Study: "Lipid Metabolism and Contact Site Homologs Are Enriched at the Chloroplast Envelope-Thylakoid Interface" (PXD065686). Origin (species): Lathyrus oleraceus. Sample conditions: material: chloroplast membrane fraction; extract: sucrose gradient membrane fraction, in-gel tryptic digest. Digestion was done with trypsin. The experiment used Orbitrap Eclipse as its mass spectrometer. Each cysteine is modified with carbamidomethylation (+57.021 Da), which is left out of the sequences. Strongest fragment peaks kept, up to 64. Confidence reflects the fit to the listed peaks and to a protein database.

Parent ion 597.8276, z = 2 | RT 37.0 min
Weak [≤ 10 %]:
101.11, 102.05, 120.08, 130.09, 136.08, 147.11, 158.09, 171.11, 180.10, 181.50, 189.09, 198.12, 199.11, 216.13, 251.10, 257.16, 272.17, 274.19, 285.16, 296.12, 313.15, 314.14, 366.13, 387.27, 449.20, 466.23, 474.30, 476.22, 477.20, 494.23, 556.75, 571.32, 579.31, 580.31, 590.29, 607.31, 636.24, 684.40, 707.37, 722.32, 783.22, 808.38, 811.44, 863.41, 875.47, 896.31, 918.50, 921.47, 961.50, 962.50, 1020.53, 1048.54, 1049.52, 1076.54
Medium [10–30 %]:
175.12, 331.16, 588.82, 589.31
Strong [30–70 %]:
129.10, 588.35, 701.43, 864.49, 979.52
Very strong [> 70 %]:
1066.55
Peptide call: KSDYINSIVR
How sure: confident, 99%
Alternatives: n/a
Theoretical neutral mass: 1193.6404 Da
Error: +0.2 ppm
Share of listed intensity explained: 79%
Bonds covered: 9 of 9
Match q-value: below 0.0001
Protein match: Inactive ATP-dependent zinc metalloprotease FTSHI 4 (KIW84_051984, A0A9D4WMH4)
Position in protein: 619-628
Residues the ladder does not order: none
Fragment matches:
| m/z | ion |
|---|---|
| 101.11 | a1 |
| 136.08 | Imm-Y |
| 158.09 | y1-NH3 |
| 175.12 | y1 |
| 198.12 | b2-H2O |
| 199.11 | b2-NH3 |
| 216.13 | b2 |
| 257.16 | y2-NH3 |
| 274.19 | y2 |
| 313.15 | b3-H2O |
| 314.14 | b3-NH3 |
| 331.16 | b3 |
| 366.13 | int(SDY) |
| 387.27 | y3 |
| 466.23 | a4 |
| 474.30 | y4 |
| 476.22 | b4-H2O |
| 477.20 | b4-NH3 |
| 494.23 | b4 |
| 571.32 | y5-NH3 |
| 579.31 | a5 |
| 588.35 | y5 |
| 588.82 | precursor-H2O²⁺ |
| 589.31 | precursor-NH3²⁺ |
| 590.29 | b5-NH3 |
| 607.31 | b5 |
| 684.40 | y6-NH3 |
| 701.43 | y6 |
| 808.38 | b7 |
| 864.49 | y7 |
| 921.47 | b8 |
| 961.50 | y8-H2O |
| 962.50 | y8-NH3 |
| 979.52 | y8 |
| 1020.53 | b9 |
| 1048.54 | y9-H2O |
| 1049.52 | y9-NH3 |
| 1066.55 | y9 |